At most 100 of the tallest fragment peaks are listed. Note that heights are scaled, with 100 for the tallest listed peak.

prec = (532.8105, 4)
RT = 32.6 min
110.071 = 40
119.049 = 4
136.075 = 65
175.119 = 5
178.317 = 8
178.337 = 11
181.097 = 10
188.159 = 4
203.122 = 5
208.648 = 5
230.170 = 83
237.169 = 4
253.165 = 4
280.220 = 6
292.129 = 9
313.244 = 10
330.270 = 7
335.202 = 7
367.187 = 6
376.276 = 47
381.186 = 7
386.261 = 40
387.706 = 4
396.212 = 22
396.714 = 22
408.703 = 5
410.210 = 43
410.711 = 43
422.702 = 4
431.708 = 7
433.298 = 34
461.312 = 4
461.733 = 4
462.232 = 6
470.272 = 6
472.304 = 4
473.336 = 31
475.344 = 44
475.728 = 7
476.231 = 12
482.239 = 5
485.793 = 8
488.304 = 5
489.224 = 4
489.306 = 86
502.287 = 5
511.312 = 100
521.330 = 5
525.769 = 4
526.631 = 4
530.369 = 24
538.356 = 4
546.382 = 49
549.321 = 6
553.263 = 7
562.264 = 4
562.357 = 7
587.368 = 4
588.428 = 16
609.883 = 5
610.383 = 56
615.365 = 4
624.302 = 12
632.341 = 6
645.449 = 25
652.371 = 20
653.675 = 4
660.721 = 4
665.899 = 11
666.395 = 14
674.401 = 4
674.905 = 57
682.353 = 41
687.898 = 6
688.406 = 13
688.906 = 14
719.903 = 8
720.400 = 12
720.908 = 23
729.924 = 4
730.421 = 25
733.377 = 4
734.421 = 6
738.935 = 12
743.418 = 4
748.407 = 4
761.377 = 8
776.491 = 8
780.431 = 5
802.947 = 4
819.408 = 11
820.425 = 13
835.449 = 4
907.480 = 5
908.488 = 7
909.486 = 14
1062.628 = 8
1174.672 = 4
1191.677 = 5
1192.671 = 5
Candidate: MK(tmt)YQEC(cam)NK(tmt)IVK(tmt), very high, 99%
Explained intensity: 38%; Bonds covered: 9 of 10; Observed mass: 2127.213 Da
Peak labels:
- 136.08: immonium Y
- 230.17: tag ion
- 376.28: y_1
- 461.31: a_2
- 475.34: y_2
- 489.31: b_2
- 530.37: y_5++
- 588.43: y_3
- 610.38: y_6++
- 632.34: internal-C(cam)NK(tmt)
- 652.37: b_3
- 665.90: y_7-H2O++
- 666.40: y_10+++
- 674.91: y_7++
- 729.92: y_8-H2O++
- 730.42: y_8-NH3++
- 738.94: y_8++
- 761.38: internal-EC(cam)NK(tmt)
- 780.43: b_4

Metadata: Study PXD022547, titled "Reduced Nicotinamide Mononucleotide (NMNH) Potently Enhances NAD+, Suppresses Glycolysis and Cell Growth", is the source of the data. Species of origin: Homo sapiens. Conditions of this sample: material: cultured cells. The peptides come from proteins digested with trypsin. MS2 spectra: HCD, acquired on Orbitrap Fusion Lumos.